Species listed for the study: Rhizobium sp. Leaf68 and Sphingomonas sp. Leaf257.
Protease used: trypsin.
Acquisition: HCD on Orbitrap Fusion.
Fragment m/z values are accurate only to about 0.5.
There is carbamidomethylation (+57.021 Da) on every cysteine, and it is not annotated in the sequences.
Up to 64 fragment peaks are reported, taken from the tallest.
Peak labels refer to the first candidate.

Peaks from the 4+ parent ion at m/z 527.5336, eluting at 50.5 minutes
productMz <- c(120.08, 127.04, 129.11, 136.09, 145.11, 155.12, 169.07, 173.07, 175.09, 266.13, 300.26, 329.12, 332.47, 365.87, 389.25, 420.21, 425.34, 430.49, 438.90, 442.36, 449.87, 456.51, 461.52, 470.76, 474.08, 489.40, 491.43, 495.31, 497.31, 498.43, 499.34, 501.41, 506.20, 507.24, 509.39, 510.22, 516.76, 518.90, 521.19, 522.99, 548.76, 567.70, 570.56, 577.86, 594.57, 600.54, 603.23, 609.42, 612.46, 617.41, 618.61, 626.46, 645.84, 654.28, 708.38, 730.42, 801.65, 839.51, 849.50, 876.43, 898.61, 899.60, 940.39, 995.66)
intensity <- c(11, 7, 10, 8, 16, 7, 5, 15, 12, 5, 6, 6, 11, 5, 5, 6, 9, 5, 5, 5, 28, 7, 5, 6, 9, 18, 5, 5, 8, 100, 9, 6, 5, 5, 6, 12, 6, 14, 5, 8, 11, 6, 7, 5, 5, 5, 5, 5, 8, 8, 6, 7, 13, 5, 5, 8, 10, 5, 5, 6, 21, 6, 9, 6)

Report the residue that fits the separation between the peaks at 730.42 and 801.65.
Delta = 71.23; match: alanine (A) (residue mass 71.04).

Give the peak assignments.
175.09 y1 +R, 489.40 y4 +SVK, 617.41 y5 +Q, 730.42 y6 +L, 801.65 y7 +A, 898.61 y8 +P, 449.87 y8^2, 995.66 y9 +P, 498.43 y9^2, 548.76 y10^2 +T, 173.07 b2 +AT, 155.12 b2-H2O, 145.11 a2, 120.08 imm F, 136.09 imm Y, 899.60 y8 M+1

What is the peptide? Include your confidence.
  ATGFM[Oxidation]RPAYTPPALQSVKR (near certain)

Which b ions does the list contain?
b2.

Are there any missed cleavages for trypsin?
Cleavage was missed after K18, for a total of 1.

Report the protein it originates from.
Phenylalanine--tRNA ligase beta subunit (pheT, A0ABU5LQX9, Sphingomonas sanguinis), residues 683 to 701.

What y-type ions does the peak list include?
y1, y4, y5, y6, y7, y8, y9 and y10.